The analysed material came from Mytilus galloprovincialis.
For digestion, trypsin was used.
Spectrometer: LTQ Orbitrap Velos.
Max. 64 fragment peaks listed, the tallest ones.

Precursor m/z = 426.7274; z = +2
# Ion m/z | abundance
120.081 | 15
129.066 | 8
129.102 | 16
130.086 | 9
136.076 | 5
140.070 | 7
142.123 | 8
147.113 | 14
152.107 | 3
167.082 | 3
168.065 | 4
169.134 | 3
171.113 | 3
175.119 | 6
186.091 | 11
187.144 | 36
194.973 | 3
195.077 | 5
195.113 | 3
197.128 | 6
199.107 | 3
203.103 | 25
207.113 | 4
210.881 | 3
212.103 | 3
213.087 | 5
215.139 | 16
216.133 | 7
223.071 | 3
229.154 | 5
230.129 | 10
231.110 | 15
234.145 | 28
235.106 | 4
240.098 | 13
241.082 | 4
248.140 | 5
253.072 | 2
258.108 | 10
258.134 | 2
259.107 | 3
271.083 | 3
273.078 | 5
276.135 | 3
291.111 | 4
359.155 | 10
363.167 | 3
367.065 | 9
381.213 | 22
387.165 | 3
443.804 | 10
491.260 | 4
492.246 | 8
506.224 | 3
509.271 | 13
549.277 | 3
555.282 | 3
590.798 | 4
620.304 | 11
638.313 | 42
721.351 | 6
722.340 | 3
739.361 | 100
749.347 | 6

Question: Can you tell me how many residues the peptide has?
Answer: Number of residues: 7.

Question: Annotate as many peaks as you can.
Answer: 147.113 [y1], 234.145 [y2], 381.213 [y3], 509.271 [y4], 638.313 [y5], 739.361 [y6], 215.139 [b2], 129.102 [y1-H2O], 130.086 [y1-NH3], 216.133 [y2-H2O], 491.260 [y4-H2O], 492.246 [y4-NH3], 620.304 [y5-H2O], 721.351 [y6-H2O], 722.340 [y6-NH3], 197.128 [b2-H2O], 187.144 [a2], 207.113 [FS-CO internal], 235.106 [FS internal], 240.098 [EQ-H2O internal], 248.140 [QF-CO internal], 258.108 [EQ internal], 276.135 [QF internal], 359.155 [TEQ internal], 363.167 [QFS internal], 506.224 [TEQF internal], 120.081 [immonium F]

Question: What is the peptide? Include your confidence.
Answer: ITEQFSK (99%)

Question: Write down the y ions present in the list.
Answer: y1, y2, y3, y4, y5 and y6.